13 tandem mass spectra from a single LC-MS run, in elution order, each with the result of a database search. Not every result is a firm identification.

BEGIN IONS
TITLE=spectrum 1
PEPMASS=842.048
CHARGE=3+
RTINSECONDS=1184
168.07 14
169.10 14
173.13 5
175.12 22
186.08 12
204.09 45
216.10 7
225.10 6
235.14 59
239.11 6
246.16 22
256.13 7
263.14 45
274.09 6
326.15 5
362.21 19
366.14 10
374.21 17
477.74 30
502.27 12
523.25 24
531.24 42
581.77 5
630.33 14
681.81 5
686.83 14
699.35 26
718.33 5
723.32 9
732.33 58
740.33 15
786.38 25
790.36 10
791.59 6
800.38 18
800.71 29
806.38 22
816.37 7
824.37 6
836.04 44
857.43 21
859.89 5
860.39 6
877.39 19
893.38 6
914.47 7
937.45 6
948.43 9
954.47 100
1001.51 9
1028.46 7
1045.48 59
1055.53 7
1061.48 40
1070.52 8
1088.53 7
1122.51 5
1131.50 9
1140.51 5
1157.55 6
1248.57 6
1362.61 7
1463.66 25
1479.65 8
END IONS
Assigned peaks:
mz,ion
175.12,y1
216.10,NT internal
225.10,SH internal
235.14,a2
239.11,HT internal
246.16,y2
263.14,b2
326.15,SHT internal
362.21,b3
374.21,y3
502.27,y4
531.24,y9^2
581.77,y10^2
630.33,y5
681.81,b13^2
723.32,b14-H2O^2
732.33,b14^2
790.36,y6
824.37,b16^2
836.04,p-H2O^3
877.39,y7
914.47,b9
948.43,y8
1001.51,b10
1061.48,y9
1070.52,b11-H2O
1088.53,b11
1131.50,y21^2
1248.57,b12
1362.61,b13
1463.66,b14
What it could be:
1. YVVVSHTAGSSC[+57.0215]NTP[+15.9949]ASC[+57.0215]QQQAR (prob. 70%)

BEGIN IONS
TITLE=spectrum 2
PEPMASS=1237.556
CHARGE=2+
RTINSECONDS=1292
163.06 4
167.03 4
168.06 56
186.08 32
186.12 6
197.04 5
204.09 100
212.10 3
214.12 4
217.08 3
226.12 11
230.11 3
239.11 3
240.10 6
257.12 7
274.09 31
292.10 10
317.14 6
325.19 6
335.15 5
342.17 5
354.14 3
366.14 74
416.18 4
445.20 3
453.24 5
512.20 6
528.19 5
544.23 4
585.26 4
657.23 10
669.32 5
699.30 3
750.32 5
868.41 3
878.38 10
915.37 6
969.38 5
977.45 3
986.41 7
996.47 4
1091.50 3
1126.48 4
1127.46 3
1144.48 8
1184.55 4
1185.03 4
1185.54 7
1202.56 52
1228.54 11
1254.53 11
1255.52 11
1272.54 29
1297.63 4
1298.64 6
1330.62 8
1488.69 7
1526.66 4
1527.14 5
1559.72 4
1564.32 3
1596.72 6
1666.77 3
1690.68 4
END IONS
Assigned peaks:
mz,ion
186.12,a2
212.10,AGT-H2O internal
214.12,b2
230.11,AGT internal
317.14,y3-H2O
325.19,PQV internal
335.15,y3
342.17,b3
416.18,QTDA internal
445.20,y4-H2O
453.24,QPQV internal
585.26,b5
669.32,PQVQTD internal
699.30,b6
750.32,y7
878.38,y8
915.37,b8
969.38,b9-NH3
977.45,y9
986.41,b9
1126.48,b11-H2O
1127.46,b11-NH3
1144.48,b11
1184.55,y11-H2O
1185.54,y11-NH3
1202.56,y11
1228.54,p-H2O^2
1254.53,b12-H2O
1255.52,b12-NH3
1272.54,b12
1330.62,y12
1488.69,y14
1559.72,y15
1596.72,b15
What it could be:
1. NVQQDNSEAGTQPQVQTDAQQTS (prob. 99%)
Explained intensity: 39%

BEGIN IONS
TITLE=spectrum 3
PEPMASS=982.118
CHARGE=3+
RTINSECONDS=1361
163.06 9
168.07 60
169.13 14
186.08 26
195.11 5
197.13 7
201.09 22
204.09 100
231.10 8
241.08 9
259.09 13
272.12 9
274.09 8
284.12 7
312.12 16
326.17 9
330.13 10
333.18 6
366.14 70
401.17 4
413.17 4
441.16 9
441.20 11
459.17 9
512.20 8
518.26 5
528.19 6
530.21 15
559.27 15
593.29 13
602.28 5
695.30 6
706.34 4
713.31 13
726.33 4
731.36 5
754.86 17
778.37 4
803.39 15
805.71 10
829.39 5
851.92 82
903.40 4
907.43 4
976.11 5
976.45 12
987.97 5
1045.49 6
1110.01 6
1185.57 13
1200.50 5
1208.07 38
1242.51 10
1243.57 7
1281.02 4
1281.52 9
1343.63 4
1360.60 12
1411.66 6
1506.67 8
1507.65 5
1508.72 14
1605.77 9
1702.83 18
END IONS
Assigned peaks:
mz,ion
169.13,PV-CO internal
195.11,PP internal
197.13,PV internal
201.09,EA internal
231.10,a2
241.08,b2-H2O
259.09,b2
272.12,AEA internal
284.12,PEG internal
312.12,b3-H2O
326.17,PVE internal
330.13,b3
333.18,y3
401.17,EAEA internal
413.17,PEGE internal
441.16,b4-H2O
441.20,PVED internal
459.17,b4
512.20,b5-H2O
518.26,PPPPE internal
530.21,b5
559.27,y5
593.29,y11^2
706.34,y13^2
726.33,b7
731.36,y7
754.86,y14^2
803.39,y15^2
851.92,y16^2
903.40,y9
907.43,y17-NH3^2
976.11,p-H2O^3
976.45,p-NH3^3
987.97,y19^2
1045.49,y20^2
1110.01,y21^2
1185.57,y11
1208.07,y23^2
1242.51,b12
1343.63,y26^2
1411.66,y13
1508.72,y14
1605.77,y15
1702.83,y16
What it could be:
1. EEAEAPVEDGSQPPPPEPK[+57.0215]GDATPEGEK (prob. 65%)
2. EEAEAPVEDGSQPPPPEPKGD[+57.0215]ATPEGEK (prob. 5%)
Same sequence; the site is what is uncertain.

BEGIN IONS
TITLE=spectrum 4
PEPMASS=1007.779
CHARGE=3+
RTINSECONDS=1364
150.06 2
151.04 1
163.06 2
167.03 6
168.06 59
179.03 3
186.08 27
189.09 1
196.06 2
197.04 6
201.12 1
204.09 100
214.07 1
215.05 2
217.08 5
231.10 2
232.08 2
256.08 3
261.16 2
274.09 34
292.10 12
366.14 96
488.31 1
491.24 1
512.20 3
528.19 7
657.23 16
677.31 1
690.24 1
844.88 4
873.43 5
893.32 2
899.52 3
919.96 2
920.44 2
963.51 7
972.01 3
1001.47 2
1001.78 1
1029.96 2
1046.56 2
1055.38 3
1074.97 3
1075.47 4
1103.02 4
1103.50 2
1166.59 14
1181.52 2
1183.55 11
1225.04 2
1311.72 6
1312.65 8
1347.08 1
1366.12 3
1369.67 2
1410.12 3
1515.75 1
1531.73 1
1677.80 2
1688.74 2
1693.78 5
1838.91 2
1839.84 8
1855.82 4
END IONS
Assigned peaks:
mz,ion
189.09,a2
217.08,b2
261.16,y2
491.24,y4
677.31,y6
844.88,y15^2
873.43,y8
1001.78,p-H2O^3
1181.52,y21^2
1225.04,y22^2
1688.74,y15
What it could be:
1. TDLDQSNVTEETPEGEEHHPVADTENK (prob. 90%)
Explained intensity: 5%

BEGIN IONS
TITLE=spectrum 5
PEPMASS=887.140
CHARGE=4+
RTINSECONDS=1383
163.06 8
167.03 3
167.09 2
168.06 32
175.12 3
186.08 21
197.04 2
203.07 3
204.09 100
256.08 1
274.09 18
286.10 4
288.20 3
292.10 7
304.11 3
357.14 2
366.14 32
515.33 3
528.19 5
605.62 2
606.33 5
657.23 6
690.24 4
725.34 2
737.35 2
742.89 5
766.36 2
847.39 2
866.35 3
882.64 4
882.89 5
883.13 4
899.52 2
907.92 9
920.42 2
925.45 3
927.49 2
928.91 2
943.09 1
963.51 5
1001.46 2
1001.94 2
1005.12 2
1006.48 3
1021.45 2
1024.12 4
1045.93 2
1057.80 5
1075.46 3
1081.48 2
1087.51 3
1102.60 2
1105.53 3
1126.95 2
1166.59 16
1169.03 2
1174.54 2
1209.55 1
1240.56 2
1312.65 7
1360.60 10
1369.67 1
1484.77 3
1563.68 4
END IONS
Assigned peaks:
mz,ion
175.12,y1
203.07,b2
286.10,b3-H2O
288.20,y2
304.11,b3
357.14,b4-H2O
515.33,y4
605.62,y16^3
606.33,y10^2
866.35,b18^2
882.64,p-H2O^4
882.89,p-NH3^4
883.13,p-NH3^4 iso1
907.92,y16^2
927.49,y8
943.09,y26^3
1005.12,y28^3
1024.12,y29^3
1057.80,y30^3
1081.48,y31^3
1209.55,y22^2
What it could be:
1. SDTATGGESAGH[+57.0215]ATSSQEPSGC[+57.0215]SDQRPAEDLNIR (prob. 25%)
2. SDTATGGE[+57.0215]SAGHATSSQEPSGC[+57.0215]SDQRPAEDLNIR (prob. 10%)
Same sequence; the site is what is uncertain.

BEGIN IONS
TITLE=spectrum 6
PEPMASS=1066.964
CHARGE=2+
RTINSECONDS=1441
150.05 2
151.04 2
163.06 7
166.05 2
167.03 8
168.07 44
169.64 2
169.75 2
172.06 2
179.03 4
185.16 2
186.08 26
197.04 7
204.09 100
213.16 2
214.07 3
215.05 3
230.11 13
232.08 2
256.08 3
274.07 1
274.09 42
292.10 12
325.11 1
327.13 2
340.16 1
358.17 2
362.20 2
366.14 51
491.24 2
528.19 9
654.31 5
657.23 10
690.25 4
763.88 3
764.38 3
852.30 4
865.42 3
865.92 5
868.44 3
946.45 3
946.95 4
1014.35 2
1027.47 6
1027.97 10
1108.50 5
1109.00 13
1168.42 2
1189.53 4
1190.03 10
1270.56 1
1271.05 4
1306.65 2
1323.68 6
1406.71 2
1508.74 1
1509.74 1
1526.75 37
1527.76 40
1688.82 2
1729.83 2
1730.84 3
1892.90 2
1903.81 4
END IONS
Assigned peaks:
mz,ion
230.11,y2
340.16,y3-H2O
358.17,y3
1903.81,b21
What it could be:
1. NAAFGQSGGAGSDSNSPGNVQPN (prob. 40%)

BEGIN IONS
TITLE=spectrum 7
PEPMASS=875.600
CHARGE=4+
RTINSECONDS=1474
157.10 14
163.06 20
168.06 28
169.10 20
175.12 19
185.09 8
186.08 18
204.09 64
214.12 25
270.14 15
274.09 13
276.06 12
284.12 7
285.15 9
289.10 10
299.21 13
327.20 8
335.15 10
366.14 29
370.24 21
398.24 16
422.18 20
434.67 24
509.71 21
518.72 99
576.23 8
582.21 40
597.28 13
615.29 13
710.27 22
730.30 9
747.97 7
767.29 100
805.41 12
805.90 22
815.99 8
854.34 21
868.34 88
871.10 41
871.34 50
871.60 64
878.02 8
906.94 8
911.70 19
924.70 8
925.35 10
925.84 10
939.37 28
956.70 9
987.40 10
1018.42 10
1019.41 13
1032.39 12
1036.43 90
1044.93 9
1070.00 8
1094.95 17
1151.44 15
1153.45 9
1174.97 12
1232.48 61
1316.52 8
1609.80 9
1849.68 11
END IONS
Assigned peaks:
mz,ion
157.10,b2
169.10,PA internal
175.12,y1
185.09,PS internal
214.12,b3
270.14,PAT internal
276.06,C[+57.0215]D internal
284.12,DPA internal
289.10,C[+57.0215]Q internal
299.21,a4
327.20,b4
335.15,y2
370.24,a5
398.24,b5
422.18,y3
434.67,y7^2
509.71,y9-H2O^2
518.72,y9^2
576.23,y10^2
582.21,y4
597.28,b7-H2O
615.29,b7
710.27,y5
767.29,y6
868.34,y7
871.10,p-H2O^4
871.34,p-NH3^4
871.60,p-NH3^4 iso1
939.37,y8
987.40,b19^2
1018.42,y9-H2O
1036.43,y9
1094.95,b22^2
1151.44,y10
1174.97,b23^2
1232.48,b24^2
1316.52,b26^2
What it could be:
1. GVGLAGC[+57.0215]PSAC[+57.0215]QC[+57.0215]NPHGSYGGTC[+57.0215]DPATGQC[+57.0215]SC[+57.0215]R (prob. 99%)
Explained intensity: 72%

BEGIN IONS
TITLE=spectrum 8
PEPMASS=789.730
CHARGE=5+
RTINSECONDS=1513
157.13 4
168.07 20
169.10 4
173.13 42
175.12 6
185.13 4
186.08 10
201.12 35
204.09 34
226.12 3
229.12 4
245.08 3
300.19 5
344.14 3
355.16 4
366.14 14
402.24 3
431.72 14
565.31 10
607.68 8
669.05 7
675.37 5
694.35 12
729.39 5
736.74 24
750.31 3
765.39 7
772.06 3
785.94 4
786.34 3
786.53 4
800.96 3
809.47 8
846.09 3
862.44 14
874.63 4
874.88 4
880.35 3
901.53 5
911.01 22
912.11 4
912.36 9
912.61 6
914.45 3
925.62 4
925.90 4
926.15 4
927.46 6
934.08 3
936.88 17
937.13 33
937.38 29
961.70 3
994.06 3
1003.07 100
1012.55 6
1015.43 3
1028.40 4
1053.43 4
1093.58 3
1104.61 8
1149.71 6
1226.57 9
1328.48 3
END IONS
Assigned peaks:
mz,ion
173.13,a2
175.12,y1
201.12,b2
300.19,b3
344.14,VED internal
402.24,y3
431.72,y7^2
565.31,y4
694.35,y5
765.39,y6
862.44,y7
1028.40,b28^3
What it could be:
1. TVVEDDEDEDGDDLLHHHHGSHC[+57.0215]SSSGDPAEYNLR (prob. 90%)
Explained intensity: 24%

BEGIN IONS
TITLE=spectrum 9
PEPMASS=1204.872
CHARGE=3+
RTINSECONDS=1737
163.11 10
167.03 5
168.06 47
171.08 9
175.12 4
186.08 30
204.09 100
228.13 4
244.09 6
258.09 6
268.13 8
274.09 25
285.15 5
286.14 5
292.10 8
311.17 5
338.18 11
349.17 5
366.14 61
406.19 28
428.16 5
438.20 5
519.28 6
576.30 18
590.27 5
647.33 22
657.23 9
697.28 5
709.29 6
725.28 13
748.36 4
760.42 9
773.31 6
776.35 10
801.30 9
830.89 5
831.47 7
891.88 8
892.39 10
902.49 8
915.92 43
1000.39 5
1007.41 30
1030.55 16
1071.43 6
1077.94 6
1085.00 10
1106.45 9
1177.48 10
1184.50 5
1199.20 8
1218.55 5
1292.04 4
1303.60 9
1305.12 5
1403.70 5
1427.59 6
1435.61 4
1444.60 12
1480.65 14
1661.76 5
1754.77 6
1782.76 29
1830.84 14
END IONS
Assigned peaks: nothing assigned
What it could be: not identified

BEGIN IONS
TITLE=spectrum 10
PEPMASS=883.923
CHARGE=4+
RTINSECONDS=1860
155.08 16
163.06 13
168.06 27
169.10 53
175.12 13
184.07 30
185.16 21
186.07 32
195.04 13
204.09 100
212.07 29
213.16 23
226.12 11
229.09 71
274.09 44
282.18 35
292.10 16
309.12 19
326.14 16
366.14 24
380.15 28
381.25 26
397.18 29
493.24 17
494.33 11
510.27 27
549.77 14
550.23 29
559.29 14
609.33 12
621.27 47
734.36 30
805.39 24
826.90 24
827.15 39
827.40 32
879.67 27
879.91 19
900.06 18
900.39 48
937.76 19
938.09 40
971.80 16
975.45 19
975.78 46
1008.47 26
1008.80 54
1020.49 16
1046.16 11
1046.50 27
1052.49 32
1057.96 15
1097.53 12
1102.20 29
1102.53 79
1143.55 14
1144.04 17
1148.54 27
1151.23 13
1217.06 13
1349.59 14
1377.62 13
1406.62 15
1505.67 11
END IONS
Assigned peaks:
mz,ion
175.12,y1
212.07,b2-NH3
229.09,b2
282.18,PAI internal
309.12,b3-NH3
326.14,b3
380.15,b4-NH3
381.25,PAIV internal
397.18,b4
493.24,b5-NH3
494.33,PAIVI internal
510.27,b5
550.23,y4
609.33,b6
621.27,y5
734.36,y6
805.39,y7
826.90,y30^4
827.15,y30^4 iso1
827.40,y30^4 iso2
879.67,p-NH3^4
879.91,p-NH3^4 iso1
900.06,y24^3
900.39,y24^3 iso1
937.76,y25^3
938.09,y25^3 iso1
975.45,y26^3
975.78,y26^3 iso1
1008.47,y27^3
1008.80,y27^3 iso1
1020.49,y9
1046.16,y28^3
1046.50,y28^3 iso1
1057.96,y18^2
1102.20,y30^3
1102.53,y30^3 iso1
1148.54,y11
1349.59,y24^2
1377.62,y13
1505.67,y14
What it could be:
1. NNPAIVIIGNNGQIHYDH[+57.0215]QNDGASQALASC[+57.0215]QR (prob. 35%)
2. NNPAIVIIGNNGQIH[+57.0215]YDHQNDGASQALASC[+57.0215]QR (prob. 35%)
Same sequence; the site is what is uncertain.

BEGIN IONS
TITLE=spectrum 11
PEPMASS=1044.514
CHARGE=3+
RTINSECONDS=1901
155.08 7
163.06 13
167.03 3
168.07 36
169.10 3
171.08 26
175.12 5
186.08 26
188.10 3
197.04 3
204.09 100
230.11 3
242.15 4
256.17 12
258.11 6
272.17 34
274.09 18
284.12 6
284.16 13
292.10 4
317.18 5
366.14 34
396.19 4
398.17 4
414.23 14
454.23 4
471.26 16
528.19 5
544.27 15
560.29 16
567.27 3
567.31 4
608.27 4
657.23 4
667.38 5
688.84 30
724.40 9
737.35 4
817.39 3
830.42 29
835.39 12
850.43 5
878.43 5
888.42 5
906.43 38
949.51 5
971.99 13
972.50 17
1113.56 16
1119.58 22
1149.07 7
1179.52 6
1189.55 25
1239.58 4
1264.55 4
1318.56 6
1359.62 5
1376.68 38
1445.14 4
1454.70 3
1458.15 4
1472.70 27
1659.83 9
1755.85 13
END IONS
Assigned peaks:
mz,ion
155.08,b2
169.10,AP internal
171.08,GP[+15.9949] internal
242.15,GIA internal
258.11,P[+15.9949]GS internal
284.12,PGE internal
284.16,P[+15.9949]GL internal
317.18,y3
396.19,P[+15.9949]GPQ internal
414.23,y4
454.23,y5-NH3
471.26,y5
560.29,y12^2
567.27,PGEP[+15.9949]GL internal
567.31,P[+15.9949]GLP[+15.9949]GL internal
608.27,b7
667.38,y7
688.84,y15^2
724.40,y8
817.39,b10-H2O
830.42,y18^2
835.39,b10
878.43,a11
888.42,b11-H2O
906.43,b11
949.51,y10
971.99,y21^2
972.50,y21^2 iso1
1113.56,y24^2
1119.58,y12
1149.07,y25^2
1189.55,b14
1359.62,b16
1376.68,y15
1454.70,b17-H2O
1472.70,b17
1659.83,y18
1755.85,b20
What it could be:
1. GPPGP[+15.9949]GEGGIAPGEP[+15.9949]GLP[+15.9949]GLP[+15.9949]GSP[+15.9949]GPQGPVGPP[+15.9949]GK (prob. 20%)
2. GPP[+15.9949]GPGEGGIAPGEP[+15.9949]GLP[+15.9949]GLP[+15.9949]GSP[+15.9949]GPQGPVGPP[+15.9949]GK (prob. 20%)
Same sequence; the site is what is uncertain.

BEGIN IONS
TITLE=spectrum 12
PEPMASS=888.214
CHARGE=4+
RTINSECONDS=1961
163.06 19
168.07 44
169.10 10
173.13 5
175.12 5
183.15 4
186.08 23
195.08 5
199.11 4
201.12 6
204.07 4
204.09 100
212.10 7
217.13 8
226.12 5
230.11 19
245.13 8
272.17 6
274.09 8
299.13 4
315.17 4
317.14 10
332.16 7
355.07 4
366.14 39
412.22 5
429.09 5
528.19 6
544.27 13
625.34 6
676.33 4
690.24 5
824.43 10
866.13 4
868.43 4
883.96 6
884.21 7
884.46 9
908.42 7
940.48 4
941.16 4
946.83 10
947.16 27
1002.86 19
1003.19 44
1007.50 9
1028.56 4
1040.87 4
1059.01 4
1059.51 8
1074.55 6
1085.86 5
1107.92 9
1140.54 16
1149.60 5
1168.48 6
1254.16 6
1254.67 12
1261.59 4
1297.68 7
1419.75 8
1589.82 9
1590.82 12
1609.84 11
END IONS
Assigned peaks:
mz,ion
201.12,y2-H2O
212.10,b2-H2O
230.11,b2
299.13,b3-H2O
315.17,SLN internal
317.14,b3
332.16,PFS internal
412.22,b4-H2O
544.27,b5
883.96,p-NH3^4
884.21,p-NH3^4 iso1
884.46,p-NH3^4 iso2
941.16,b26^3
946.83,y25^3
947.16,y25^3 iso1
1002.86,y27^3
1003.19,y27^3 iso1
1040.87,y28^3
1254.16,y22^2
1254.67,y22^2 iso1
1297.68,y23^2
1419.75,y25^2
1609.84,y14
What it could be:
1. TQSLNPAPFSPLTAQQMKPEKPSTLQRPQETV (prob. 90%)
Explained intensity: 36%

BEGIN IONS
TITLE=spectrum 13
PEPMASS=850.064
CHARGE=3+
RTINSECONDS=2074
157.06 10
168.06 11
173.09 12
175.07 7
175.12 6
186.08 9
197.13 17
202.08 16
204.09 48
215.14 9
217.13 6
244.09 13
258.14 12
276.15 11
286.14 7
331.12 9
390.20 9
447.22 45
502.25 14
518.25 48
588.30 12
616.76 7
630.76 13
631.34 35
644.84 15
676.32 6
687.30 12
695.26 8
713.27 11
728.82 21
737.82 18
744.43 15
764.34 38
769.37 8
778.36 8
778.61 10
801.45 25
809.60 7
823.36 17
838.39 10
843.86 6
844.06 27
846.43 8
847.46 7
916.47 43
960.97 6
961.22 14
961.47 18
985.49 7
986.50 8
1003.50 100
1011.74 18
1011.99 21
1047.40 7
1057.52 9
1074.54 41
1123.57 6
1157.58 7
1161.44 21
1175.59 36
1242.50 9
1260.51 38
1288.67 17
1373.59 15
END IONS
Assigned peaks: nothing assigned
What it could be: not identified

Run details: Proteolytic enzyme: trypsin. Fragmentation was done with HCD.